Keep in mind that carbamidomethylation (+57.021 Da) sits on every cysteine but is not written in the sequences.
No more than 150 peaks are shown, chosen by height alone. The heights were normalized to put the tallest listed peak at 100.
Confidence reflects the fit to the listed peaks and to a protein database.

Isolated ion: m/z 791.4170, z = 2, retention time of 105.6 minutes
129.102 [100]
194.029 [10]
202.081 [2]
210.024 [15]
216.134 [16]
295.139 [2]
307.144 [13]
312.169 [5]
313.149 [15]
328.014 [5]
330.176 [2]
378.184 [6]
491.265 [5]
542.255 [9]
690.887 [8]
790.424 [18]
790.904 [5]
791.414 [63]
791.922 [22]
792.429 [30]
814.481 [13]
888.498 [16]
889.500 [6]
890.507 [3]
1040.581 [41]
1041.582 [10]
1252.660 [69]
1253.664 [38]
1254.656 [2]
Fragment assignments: y2+ +CK at 307.144, y3+ +A at 378.184, y4+ +L at 491.265, y7+ +PLI at 814.481, y9+ +PE at 1040.581, y11+ +PD at 1252.660, y12++ +K at 690.887, b2+ +NS at 202.081, b3+ +K at 330.176, b5+ +PD at 542.255, y1-H2O+ at 129.102, b3-H2O+ at 312.169, b3-NH3+ at 313.149, precursor++ at 791.414, SK internal at 216.134, precursor++ isotope at 791.922, precursor++ 2nd isotope at 792.429, y9+ isotope at 1041.582, y11+ isotope at 1253.664
First choice: NSKPDPEPLILACK (99%)
Error: -2.4 ppm
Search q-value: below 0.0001
Protein: N-acetylmuramic acid 6-phosphate phosphatase (mupP, Q88M11)
Position in protein: 141-154
Organism: Pseudomonas putida

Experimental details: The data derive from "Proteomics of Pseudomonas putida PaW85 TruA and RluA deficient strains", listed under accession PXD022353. Sample species: Pseudomonas putida KT2440. Sample details: strain: PaW85 (KT2440 isogenic); material: whole cells; genotype: wild type; medium: M9 glucose + casamino acids; time: mid-log phase. The enzyme used for digestion was trypsin. Recorded on LTQ Orbitrap XL.